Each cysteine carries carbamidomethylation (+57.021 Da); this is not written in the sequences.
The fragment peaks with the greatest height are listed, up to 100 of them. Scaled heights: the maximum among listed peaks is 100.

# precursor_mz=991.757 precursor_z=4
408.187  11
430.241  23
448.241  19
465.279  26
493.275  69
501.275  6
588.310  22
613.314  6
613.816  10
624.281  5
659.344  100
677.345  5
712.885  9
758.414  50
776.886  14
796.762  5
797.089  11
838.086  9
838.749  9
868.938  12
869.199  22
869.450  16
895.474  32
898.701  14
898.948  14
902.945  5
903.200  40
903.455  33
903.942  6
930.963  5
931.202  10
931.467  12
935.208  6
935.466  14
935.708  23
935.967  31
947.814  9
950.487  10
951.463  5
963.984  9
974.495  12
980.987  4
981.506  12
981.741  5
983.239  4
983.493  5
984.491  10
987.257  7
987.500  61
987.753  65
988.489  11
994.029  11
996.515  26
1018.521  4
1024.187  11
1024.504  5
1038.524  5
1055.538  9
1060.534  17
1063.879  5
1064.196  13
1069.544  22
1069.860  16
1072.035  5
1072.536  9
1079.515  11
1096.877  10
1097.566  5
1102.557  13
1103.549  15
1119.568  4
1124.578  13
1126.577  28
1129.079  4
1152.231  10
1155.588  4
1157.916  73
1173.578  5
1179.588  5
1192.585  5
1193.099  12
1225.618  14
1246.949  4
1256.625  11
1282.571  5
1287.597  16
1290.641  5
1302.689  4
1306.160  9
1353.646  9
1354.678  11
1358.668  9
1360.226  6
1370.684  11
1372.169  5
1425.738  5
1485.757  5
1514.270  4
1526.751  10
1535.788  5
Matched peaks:
- y4, 430.241
- y5 +A, 501.275
- y6 +S, 588.310
- y7 +A, 659.344
- y8 +V, 758.414
- y9 +H, 895.474
- y9 2+, 448.241
- y10 +T, 996.515
- y11 +Q, 1124.578
- y12 +T, 1225.618
- y12 2+, 613.314
- y13 2+ +Q, 677.345
- y22 3+, 796.762
- y24 2+ +SE, 1302.689
- y28 3+, 1038.524
- y32 3+, 1157.916
- y34 4+ +EH, 935.208
- b4, 493.275
- b9, 988.489
- b21 2+, 1192.585
- b22 2+ +Q, 1256.625
- b22 3+, 838.086
- b23 2+ +V, 1306.160
- b28 3+, 1069.544
- b29 3+ +V, 1102.557
- y17-NH3 2+, 903.455
- y21-H2O 2+, 1129.079
- b20-NH3 2+, 1119.568
- b27-NH3 2+, 1526.751
- a4, 465.279
- p-H2O 4+, 987.257
- p-NH3 4+, 987.500
- y22 3+ M+1, 797.089
- y34 4+ M+1, 935.466
- p-NH3 4+ M+1, 987.753
ID: LIEHPSSSHQMLSEIRPQAIEQVQTQTHVASAPASR (0.90)
Mods: none
Chemical formula: C168H275N53O56S
Theoretical neutral mass: 3963.0021 Da
Matched intensity: 55%
Neutral mass: 3962.999 Da
Order taken from the database: E3-H4, P5-S8, Q10-L12, S13-E14, I15-E21, P33-R36

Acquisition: Sample origin: Homo sapiens. Conditions of this sample: strain: K562; treatment: none (nuclear proteome); extract: nuclear extract, FASP digest; method: label-free, SAX fractionation; fraction: SAX pH 8. Digestion of the proteins employed trypsin. The data were collected using HCD fragmentation.